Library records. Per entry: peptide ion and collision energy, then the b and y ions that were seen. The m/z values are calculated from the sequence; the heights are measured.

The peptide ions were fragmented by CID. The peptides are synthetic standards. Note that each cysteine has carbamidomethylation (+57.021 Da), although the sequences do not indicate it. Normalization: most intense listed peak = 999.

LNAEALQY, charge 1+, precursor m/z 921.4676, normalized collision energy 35
299.171 20 b3
310.140 40 y2
423.224 50 y3
428.214 50 b4
494.261 60 y4
499.251 300 b5
612.335 629 b6
623.304 50 y5
694.341 80 y6
740.394 999 b7

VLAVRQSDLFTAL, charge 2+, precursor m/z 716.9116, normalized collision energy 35
284.197 35 b3
304.187 123 y3
383.265 18 b4
451.255 175 y4
525.783 35 y9++
539.366 70 b5
564.339 53 y5
565.322 140 b10++
575.317 18 y10++
610.835 123 y11++
615.846 683 b11++
651.364 999 b12++
667.425 824 b6
679.366 53 y6
754.457 105 b7
766.398 18 y7
869.484 105 b8
894.457 35 y8
982.568 456 b9
1050.558 70 y9
1129.636 596 b10
1149.626 35 y10
1220.663 35 y11
1230.684 123 b11

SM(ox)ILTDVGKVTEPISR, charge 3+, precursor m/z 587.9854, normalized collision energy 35
235.075 120 b2
236.648 20 y4++
348.159 100 b3
461.243 40 b4
465.274 10 y8++
472.288 170 y4
481.255 10 b9++
493.785 40 y9++
530.789 40 b10++
543.319 140 y10++
562.291 20 b5
581.313 10 b11++
600.833 40 y11++
601.330 80 y5
645.834 50 b12++
651.357 300 y12++
677.317 20 b6
702.378 100 y6
707.899 539 y13++
764.441 999 y14++
776.386 20 b7
801.446 40 y7
833.407 10 b8
961.502 20 b9

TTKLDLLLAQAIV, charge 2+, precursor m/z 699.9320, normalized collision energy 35
231.170 30 y2
302.207 30 y3
331.198 60 b3
430.266 140 y4
444.282 30 b4
485.303 40 b9++
501.303 120 y5
549.332 110 b10++
559.309 90 b5
584.850 839 b11++
598.884 50 y11++
614.387 210 y6
641.392 999 b12++
649.408 50 y12++
672.393 619 b6
727.471 90 y7
785.477 380 b7
840.555 50 y8
898.561 460 b8
955.582 30 y9
969.598 240 b9
1068.666 50 y10
1097.656 120 b10
1168.694 360 b11
1196.761 10 y11

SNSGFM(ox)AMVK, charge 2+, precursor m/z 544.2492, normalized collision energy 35
202.082 305 b2
246.181 111 y2
289.114 111 b3
377.222 83 y3
443.712 250 y8++
448.259 166 y4
493.204 83 b5
500.733 111 y9++
595.294 333 y5
742.363 250 y6
799.384 500 y7
842.317 83 b8
886.416 999 y8
941.386 166 b9

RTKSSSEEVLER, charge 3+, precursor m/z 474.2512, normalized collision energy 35
175.119 197 y1
237.145 30 b4++
258.156 91 b2
258.661 30 y4++
280.661 61 b5++
304.162 227 y2
323.182 30 y5++
324.177 30 b6++
386.251 182 b3
387.703 106 y6++
388.698 242 b7++
417.246 999 y3
431.219 106 y7++
453.220 348 b8++
474.735 15 y8++
502.754 227 b9++
516.314 681 y4
518.251 61 y9++
559.296 121 b10++
560.315 106 b5
582.299 45 y10++
623.817 91 b11++
632.823 121 y11++
645.357 636 y5
647.347 106 b6
774.399 151 y6
776.390 91 b7
861.431 61 y7
905.432 61 b8

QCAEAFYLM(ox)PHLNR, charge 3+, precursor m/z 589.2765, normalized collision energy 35
270.156 31 y4++
289.096 62 b2
318.682 156 y5++
392.200 219 y6++
402.246 31 y3
448.742 219 y7++
530.274 562 y8++
603.808 687 y9++
636.358 343 y5
639.327 999 y10++
703.848 375 y11++
739.366 531 y12++
783.393 62 y6
896.477 31 y7

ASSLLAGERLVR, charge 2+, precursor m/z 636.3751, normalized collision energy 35
246.108 54 b3
274.187 73 y2
359.193 91 b4
387.271 218 y3
400.741 109 y7++
443.243 145 b9++
457.283 145 y8++
472.277 164 b5
499.785 73 b10++
513.825 272 y9++
543.314 763 b6
549.319 164 b11++
557.341 345 y10++
600.335 254 b7
600.857 272 y11++
672.415 54 y5
729.378 164 b8
800.474 272 y7
885.479 145 b9
913.558 109 y8
998.563 182 b10
1026.642 36 y9
1097.631 999 b11

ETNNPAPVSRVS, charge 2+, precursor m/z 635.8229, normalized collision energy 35
231.098 10 b2
345.140 90 b3
358.208 10 y7++
361.219 70 y3
406.735 80 y8++
448.251 170 y4
459.183 170 b4
463.756 40 y9++
520.778 20 y10++
533.767 90 b10++
547.320 90 y5
556.236 80 b5
571.302 60 y11++
583.302 849 b11++
627.273 460 b6
644.373 490 y6
715.410 60 y7
812.462 999 y8
823.394 70 b8
910.427 30 b9
926.505 240 y9
1066.528 30 b10

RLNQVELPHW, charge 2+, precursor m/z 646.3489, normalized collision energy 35
205.097 20 y1
342.156 140 y2
370.706 30 b6++
427.248 50 b7++
439.209 260 y3
475.775 40 b8++
512.294 30 b4
544.304 440 b9++
552.293 80 y4
611.362 70 b5
681.336 20 y5
740.405 420 b6
780.404 10 y6
853.489 999 b7
950.542 80 b8
1087.601 50 b9

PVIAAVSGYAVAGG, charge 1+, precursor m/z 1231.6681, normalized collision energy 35
452.287 40 b5
551.355 80 b6
638.387 50 b7
681.320 40 y8
695.409 70 b8
780.389 20 y9
858.472 290 b9
922.463 20 y11
929.509 679 b10
1028.578 999 b11
1035.547 10 y12
1099.615 989 b12
1156.636 440 b13

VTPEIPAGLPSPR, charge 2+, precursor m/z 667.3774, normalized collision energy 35
456.257 40 y4
540.303 110 b5
567.319 999 y11++
617.843 20 y12++
794.452 300 y8
878.498 30 b9
907.536 20 y9
1133.631 40 y11

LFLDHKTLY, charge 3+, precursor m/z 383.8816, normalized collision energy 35
182.081 40 y1
261.160 90 b2
313.668 10 b5++
331.187 70 y5++
377.716 10 b6++
428.240 30 b7++
445.243 909 y7++
484.782 70 b8++
518.777 999 y8++
524.308 20 y4
661.367 10 y5
776.394 10 y6